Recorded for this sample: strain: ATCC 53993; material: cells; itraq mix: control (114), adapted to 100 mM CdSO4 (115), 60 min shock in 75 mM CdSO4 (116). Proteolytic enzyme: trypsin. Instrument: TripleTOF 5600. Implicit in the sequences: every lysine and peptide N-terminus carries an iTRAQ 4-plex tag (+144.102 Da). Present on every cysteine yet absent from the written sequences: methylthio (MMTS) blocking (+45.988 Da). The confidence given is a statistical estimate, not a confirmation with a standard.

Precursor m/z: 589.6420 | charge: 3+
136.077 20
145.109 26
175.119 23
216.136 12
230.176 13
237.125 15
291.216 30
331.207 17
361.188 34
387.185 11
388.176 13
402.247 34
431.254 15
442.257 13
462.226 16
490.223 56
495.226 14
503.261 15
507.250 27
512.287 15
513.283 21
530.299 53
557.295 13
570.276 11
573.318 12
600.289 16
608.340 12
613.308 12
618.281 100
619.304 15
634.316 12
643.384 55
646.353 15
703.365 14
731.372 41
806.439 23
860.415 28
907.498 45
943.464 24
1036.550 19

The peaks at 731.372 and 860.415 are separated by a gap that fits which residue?
The difference is 129.043, which corresponds to glutamate (E), residue mass 129.043.

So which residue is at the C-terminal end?
Arginine [R].

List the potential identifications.
SEEQIETYIQAGVR - confident

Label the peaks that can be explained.
136.077 -> imm Y | 145.109 -> tag ion | 175.119 -> y1 | 331.207 -> y3 | 361.188 -> b2 | 402.247 -> y4 | 462.226 -> a3 | 490.223 -> b3 | 513.283 -> y5-NH3 | 530.299 -> y5 | 618.281 -> b4 | 643.384 -> y6 | 731.372 -> b5 | 806.439 -> y7 | 860.415 -> b6 | 907.498 -> y8 | 943.464 -> b7-H2O | 1036.550 -> y9

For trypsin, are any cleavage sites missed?
Count: 0.

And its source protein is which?
1-(5-phosphoribosyl)-5-[(5-phosphoribosylamino)methylideneamino] imidazole-4-carboxamide isomerase (hisA, B5EQF1), residues 86 to 99.